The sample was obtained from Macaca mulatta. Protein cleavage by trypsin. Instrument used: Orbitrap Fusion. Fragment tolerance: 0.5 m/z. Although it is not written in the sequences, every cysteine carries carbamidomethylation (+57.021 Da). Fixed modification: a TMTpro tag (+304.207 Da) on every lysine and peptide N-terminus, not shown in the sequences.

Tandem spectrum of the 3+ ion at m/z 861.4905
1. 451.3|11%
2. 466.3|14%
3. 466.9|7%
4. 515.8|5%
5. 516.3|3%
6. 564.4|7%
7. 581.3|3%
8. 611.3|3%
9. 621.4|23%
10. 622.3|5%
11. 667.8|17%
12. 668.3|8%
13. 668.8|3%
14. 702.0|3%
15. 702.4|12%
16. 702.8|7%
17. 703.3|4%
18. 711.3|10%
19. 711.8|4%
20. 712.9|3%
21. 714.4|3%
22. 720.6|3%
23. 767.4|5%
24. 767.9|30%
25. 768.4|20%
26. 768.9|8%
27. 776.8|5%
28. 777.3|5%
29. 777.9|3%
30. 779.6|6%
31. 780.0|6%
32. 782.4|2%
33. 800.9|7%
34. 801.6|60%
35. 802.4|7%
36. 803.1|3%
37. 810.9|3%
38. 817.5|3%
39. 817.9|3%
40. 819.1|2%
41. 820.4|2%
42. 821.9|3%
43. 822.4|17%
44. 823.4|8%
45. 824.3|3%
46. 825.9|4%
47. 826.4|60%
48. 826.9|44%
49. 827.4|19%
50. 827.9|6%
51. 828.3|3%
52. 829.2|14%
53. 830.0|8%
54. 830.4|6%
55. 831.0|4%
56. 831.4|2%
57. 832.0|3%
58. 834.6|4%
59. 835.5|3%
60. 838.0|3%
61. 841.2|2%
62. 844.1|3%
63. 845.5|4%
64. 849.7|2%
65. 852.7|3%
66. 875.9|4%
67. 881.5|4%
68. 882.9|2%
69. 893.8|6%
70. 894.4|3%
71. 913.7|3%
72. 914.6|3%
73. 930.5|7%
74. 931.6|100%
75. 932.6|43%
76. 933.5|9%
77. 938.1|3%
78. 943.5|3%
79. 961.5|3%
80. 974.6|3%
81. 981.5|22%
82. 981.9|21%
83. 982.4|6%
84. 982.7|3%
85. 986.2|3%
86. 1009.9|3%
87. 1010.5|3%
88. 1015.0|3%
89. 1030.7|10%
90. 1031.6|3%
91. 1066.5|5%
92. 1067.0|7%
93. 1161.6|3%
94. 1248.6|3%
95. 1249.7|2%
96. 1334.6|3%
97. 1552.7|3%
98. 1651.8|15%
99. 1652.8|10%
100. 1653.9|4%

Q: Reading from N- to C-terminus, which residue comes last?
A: K, that is, lysine.

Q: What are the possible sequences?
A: EFQLPSSQISMVPNVGLK
Confidence in the match: 99%

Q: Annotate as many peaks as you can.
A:
* 451.3 = y1
* 564.4 = y2
* 621.4 = y3
* 720.6 = y4
* 834.6 = y5
* 931.6 = y6
* 466.3 = y6²⁺
* 1030.7 = y7
* 1161.6 = y8
* 1248.6 = y9
* 581.3 = b2
* 822.4 = b4
* 667.8 = b9²⁺
* 711.3 = b10²⁺
* 1552.7 = b11
* 1651.8 = b12
* 826.4 = b12²⁺
* 981.5 = b15²⁺
* 767.9 = b11-H2O²⁺
* 702.4 = b10-H2O²⁺ or y4-H2O
* 622.3 = y3 M+1
* 835.5 = y5 M+1
* 932.6 = y6 M+1
* 1031.6 = y7 M+1
* 1249.7 = y9 M+1
* 1652.8 = b12 M+1

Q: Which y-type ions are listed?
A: y1, y2, y3, y4, y5, y6, y7, y8 and y9.

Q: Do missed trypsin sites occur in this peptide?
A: No site was missed.

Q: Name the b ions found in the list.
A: b2, b4, b9, b10, b11, b12 and b15.

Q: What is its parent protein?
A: Bactericidal permeability-increasing protein (BPI, F6TIW3), residues 186 to 203 (shared; other genes: 2).